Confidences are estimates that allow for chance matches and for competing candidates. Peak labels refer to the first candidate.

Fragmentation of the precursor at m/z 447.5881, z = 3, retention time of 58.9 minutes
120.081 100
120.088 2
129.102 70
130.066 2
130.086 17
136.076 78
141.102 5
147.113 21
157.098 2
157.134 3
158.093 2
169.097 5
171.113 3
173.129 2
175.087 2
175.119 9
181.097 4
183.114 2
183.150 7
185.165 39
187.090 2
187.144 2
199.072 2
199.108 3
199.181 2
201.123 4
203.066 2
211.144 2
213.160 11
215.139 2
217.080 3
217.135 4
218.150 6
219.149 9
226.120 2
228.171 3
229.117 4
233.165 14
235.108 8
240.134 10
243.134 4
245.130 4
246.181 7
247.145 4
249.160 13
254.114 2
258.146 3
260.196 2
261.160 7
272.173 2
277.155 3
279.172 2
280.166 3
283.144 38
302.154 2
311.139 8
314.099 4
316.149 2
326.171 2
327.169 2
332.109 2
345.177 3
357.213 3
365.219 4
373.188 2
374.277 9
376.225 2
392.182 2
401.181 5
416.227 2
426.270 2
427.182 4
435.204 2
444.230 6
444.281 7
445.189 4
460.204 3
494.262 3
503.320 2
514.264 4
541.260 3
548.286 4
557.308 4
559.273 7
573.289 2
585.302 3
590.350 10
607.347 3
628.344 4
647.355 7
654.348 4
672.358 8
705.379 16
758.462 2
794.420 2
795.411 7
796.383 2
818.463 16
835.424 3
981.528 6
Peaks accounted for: 120.081 Imm-F; 129.102 y1-H2O; 130.086 y1-NH3; 136.076 Imm-Y; 147.113 y1; 185.165 a2; 199.072 SE-H2O internal; 201.123 LD-CO internal; 203.066 DS internal; 213.160 b2; 217.080 SE internal; 228.171 y2-H2O; 229.117 LD internal; 233.165 LF-CO internal; 240.134 EK-H2O internal; 246.181 y2; 249.160 YL-CO internal; 258.146 EK internal; 261.160 LF internal; 277.155 YL internal; 283.144 FY-CO internal; 311.139 FY internal; 314.099 DSE-H2O internal; 316.149 LDS internal; 327.169 SEK-H2O internal; 332.109 DSE internal; 345.177 SEK internal; 357.213 EKV internal; 374.277 y3; 392.182 YLD internal; 460.204 DSEK internal; 503.320 y4; 548.286 b9++; 590.350 y5; 705.379 y6; 818.463 y7; 981.528 y8
Peptide: VLFYLDSEKVK (99%)
Modifications: none
Chemical formula: C64H101N13O18
Residues whose order the peaks leave open: V1-L2

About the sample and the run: The protease here was trypsin. The spectra come from Q Exactive, and fragmentation was by HCD.